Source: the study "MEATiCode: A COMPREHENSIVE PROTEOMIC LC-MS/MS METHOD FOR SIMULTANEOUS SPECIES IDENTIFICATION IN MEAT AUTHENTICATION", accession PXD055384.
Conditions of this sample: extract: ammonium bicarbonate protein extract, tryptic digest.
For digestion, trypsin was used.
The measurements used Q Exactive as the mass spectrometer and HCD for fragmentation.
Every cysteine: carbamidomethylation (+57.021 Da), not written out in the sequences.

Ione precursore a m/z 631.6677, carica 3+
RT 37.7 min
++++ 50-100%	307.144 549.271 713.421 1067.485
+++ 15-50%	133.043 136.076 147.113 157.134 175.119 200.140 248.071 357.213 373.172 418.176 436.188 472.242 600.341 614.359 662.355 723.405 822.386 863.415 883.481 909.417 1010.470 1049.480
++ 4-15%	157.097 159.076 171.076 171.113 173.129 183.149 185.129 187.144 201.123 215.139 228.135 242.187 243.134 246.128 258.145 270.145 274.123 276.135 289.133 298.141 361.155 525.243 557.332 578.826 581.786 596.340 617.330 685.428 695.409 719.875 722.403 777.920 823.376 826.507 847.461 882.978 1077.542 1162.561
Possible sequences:
1. LKDTVGVLGTSCILECK (very strong, 99%)
Theoretical neutral mass: 1891.9747 Da
Error: +3.5 ppm
Share of listed intensity explained: 72%
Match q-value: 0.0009
Observed mass: 1891.981 Da
Order not shown by the fragments: L1-K2, T4-V5, G6-V7
Peak assignments: 133.043 imm(C(cam)); 147.113 y1; 157.097 int. VG; 159.076 int. GT; 171.113 int. LG; 173.129 int. TV-CO; 201.123 int. TV; 215.139 int. LE-CO; 242.187 b2; 243.134 int. LE; 246.128 int. CI-CO; 248.071 int. SC; 258.145 int. TVG; 274.123 int. CI; 289.133 y2-H2O; 307.144 y2; 357.213 b3; 361.155 int. SCI; 373.172 int. DTVG; 418.176 y3-H2O; 436.188 y3; 525.243 y9-H2O 2+; 549.271 y4; 557.332 b5; 581.786 y10-H2O 2+; 596.340 b6-H2O; 662.355 y5; 685.428 a7; 695.409 b7-H2O; 713.421 b7; 822.386 y6; 826.507 b8; 909.417 y7; 1010.470 y8; 1049.480 y9-H2O; 1067.485 y9; 1162.561 y10-H2O